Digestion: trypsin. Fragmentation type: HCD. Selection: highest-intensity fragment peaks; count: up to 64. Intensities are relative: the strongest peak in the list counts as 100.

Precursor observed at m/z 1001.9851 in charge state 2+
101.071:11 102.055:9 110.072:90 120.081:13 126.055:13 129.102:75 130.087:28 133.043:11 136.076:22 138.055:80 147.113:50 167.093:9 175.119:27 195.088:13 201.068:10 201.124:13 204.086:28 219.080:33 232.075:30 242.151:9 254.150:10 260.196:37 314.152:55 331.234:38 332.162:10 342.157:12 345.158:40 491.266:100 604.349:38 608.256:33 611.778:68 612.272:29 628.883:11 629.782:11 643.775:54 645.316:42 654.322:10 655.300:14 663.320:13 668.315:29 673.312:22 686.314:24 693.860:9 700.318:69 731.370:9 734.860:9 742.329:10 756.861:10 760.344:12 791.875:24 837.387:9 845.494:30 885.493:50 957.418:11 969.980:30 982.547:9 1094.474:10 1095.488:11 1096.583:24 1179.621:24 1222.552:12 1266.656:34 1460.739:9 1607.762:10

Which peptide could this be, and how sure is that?
MSIFGHSM[+15.9949]GGHGALIC[+57.0215]ALK
Reliability: very strong
Alternatives: none

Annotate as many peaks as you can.
110.072 (Imm-H); 120.081 (Imm-F); 129.102 (y1-H2O+); 130.087 (y1-NH3+); 133.043 (Imm-C(cam)); 147.113 (y1+); 167.093 (int. GH-CO); 195.088 (int. GH); 201.068 (b2-H2O+); 201.124 (int. SI); 219.080 (b2+); 232.075 (int. C[+57.0215]A); 242.151 (int. GAL); 260.196 (y2+); 314.152 (b3-H2O+); 331.234 (y3+); 332.162 (b3+); 342.157 (int. FGH); 345.158 (int. IC[+57.0215]A); 491.266 (y4+); 604.349 (y5+); 608.256 (b12++); 643.775 (b13++); 645.316 (a6+); 655.300 (b6-H2O+); 673.312 (b6+); 700.318 (b14++); 742.329 (b7-H2O+); 756.861 (b15++); 760.344 (b7+); 845.494 (y8+); 982.547 (y9+); 1096.583 (y11+); 1266.656 (y13-CH4SO+); 1460.739 (y15-CH4SO+)

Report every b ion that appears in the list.
b2, b3, b6, b7, b12, b13, b14 and b15.

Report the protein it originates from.
S-formylglutathione hydrolase (ESD, P10768), residues 143 to 161.